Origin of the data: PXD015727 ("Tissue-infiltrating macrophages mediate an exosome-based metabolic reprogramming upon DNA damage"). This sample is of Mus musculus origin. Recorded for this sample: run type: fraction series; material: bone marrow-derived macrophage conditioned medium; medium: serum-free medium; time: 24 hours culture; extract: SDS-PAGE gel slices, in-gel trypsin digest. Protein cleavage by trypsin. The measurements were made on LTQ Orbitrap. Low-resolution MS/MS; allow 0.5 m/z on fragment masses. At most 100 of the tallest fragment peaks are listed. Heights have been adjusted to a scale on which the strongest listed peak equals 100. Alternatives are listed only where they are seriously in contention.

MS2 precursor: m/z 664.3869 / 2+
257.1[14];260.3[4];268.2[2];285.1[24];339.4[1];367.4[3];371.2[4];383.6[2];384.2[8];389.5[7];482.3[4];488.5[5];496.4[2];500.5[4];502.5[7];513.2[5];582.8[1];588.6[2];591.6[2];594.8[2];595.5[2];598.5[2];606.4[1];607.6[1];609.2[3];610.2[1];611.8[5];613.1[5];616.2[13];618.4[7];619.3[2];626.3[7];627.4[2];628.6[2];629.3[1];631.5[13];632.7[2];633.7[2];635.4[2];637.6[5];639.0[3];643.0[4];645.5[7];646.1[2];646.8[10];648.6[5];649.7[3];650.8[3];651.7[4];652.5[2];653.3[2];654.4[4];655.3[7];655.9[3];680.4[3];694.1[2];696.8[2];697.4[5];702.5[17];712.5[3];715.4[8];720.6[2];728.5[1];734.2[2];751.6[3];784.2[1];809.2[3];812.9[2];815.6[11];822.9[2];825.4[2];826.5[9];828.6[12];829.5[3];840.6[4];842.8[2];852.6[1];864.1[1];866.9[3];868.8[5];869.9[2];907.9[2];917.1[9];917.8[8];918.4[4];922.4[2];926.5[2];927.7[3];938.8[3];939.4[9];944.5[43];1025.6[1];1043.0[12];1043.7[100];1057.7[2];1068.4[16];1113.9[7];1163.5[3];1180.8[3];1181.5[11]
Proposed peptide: (+57.02)-NLVELAELELK, probability 0.50
Measured neutral mass: 1326.759 Da
Assigned peaks: 260.3 is y2 +LK | 389.5 is y3 +E | 502.5 is y4 +L | 631.5 is y5 +E | 702.5 is y6 +A | 815.6 is y7 +L | 944.5 is y8 +E | 1043.7 is y9 +V | 285.1 is b2 +(+57.02)-NL | 384.2 is b3 +V | 513.2 is b4 +E | 626.3 is b5 +L | 697.4 is b6 +A | 826.5 is b7 +E | 939.4 is b8 +L | 1068.4 is b9 +E | 1181.5 is b10 +L | 371.2 is y3-H2O | 680.4 is b6-NH3 | 922.4 is b8-NH3 | 257.1 is a2 | 627.4 is b5 isotope